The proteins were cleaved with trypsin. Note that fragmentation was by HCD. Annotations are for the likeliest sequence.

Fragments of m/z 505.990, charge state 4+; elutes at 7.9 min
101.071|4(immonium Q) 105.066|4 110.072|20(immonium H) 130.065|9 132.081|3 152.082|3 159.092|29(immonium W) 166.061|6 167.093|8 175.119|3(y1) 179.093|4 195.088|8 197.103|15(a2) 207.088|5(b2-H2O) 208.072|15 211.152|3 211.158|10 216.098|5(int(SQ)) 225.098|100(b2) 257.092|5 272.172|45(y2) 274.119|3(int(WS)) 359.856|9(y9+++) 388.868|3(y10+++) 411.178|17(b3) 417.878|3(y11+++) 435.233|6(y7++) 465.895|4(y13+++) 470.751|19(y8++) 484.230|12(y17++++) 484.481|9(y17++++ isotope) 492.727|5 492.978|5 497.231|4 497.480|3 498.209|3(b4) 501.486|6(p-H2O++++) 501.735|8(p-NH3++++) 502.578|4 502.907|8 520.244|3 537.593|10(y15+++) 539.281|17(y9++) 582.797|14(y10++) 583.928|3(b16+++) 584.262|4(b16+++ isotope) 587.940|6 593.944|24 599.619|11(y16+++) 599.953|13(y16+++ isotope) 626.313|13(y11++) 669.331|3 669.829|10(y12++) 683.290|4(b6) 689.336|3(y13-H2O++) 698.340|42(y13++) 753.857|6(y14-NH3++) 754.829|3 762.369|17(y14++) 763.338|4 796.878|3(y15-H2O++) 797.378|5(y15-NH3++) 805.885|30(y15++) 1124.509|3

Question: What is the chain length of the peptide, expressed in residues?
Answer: Residues: 18.

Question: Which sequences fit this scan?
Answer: SHWSQGSSSHASRPQEPR (very strong, 99%)